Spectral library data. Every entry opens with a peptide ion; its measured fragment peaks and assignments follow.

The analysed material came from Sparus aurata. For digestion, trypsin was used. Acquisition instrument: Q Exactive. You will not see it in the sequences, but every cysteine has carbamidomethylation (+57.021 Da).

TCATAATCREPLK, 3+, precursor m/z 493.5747
102.055 : 13 = E immonium
110.071 : 34
119.081 : 100
129.102 : 98 = y1-18
130.086 : 41 = y1-17
133.042 : 15 = C(cam) immonium
136.075 : 11
145.096 : 38 = int AT-28
147.112 : 51 = y1
155.080 : 15 = int AT-18
171.075 : 23
173.091 : 21 = int AT
175.118 : 12
187.143 : 12
195.086 : 15
204.079 : 12 = int CA-28
226.117 : 21 = int ATA-18
227.047 : 19
232.074 : 9 = int CA
234.089 : 15 = a2
242.112 : 14
244.128 : 12 = int ATA
262.084 : 28 = b2
333.121 : 10 = b3
357.247 : 14 = y3
436.767 : 8
452.238 : 8 = y7(2+)
487.755 : 14 = y8(2+)
523.274 : 26 = y9(2+)
572.301 : 8
573.797 : 31 = y10(2+)
609.315 : 50 = y11(2+)
634.336 : 11
689.336 : 13 = y12(2+)
744.323 : 12
802.418 : 9 = y6
861.383 : 10
903.465 : 21 = y7
974.502 : 22 = y8
1045.541 : 17 = y9
Reliability: 99%

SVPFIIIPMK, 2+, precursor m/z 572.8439
84.081 : 9 = K-17 immonium
86.097 : 33 = L/I immonium
87.056 : 4
110.071 : 8
114.091 : 4
120.081 : 12 = F immonium
129.102 : 17 = y1-18
130.086 : 10 = y1-17
136.075 : 5
147.112 : 24 = y1
159.112 : 73 = a2
183.149 : 4 = int IP-28
185.164 : 5
187.107 : 13 = b2
199.180 : 4 = int II-28
200.139 : 3
201.105 : 5 = int PM-28
211.143 : 3 = int IP
217.133 : 69 = int PF-28
226.154 : 3
227.174 : 7 = int II
229.100 : 9 = int PM
233.164 : 4 = int FI-28
245.128 : 64 = int PF
261.159 : 6 = int FI
278.152 : 8 = y2
357.194 : 4 = y3-18
358.211 : 36 = int PFI
374.242 : 8 = int FII
375.205 : 100 = y3
443.300 : 7
471.295 : 31 = int PFII
479.792 : 37 = y8(2+)
488.288 : 18 = y4
556.384 : 3
584.379 : 14 = int PFIII
601.372 : 20 = y5
714.455 : 40 = y6
861.523 : 27 = y7
958.576 : 9 = y8
Reliability: 99%

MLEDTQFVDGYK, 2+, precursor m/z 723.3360
101.071 : 24 = Q immonium
102.055 : 26 = E immonium
104.053 : 46 = M immonium
110.071 : 35
120.081 : 34 = F immonium
129.102 : 81 = y1-18
130.086 : 25 = y1-17
136.075 : 31 = Y immonium
143.118 : 20
147.112 : 45 = y1
171.112 : 14
171.148 : 11
172.115 : 27
173.128 : 15
175.118 : 28
187.144 : 9
197.128 : 17
201.123 : 13
215.138 : 22 = int LE-28
217.081 : 10 = int DT
217.136 : 100 = a2
218.149 : 11
228.134 : 9
243.133 : 17 = int LE
244.165 : 13
245.131 : 26 = b2
367.196 : 21 = y3
482.224 : 19 = y4
493.203 : 9
568.343 : 12
581.290 : 10 = y5
714.364 : 9
728.360 : 10 = y6
833.428 : 17
859.440 : 11
914.494 : 11
957.464 : 13 = y8
1072.492 : 14 = y9
1201.533 : 28 = y10
1204.595 : 11
Reliability: 99%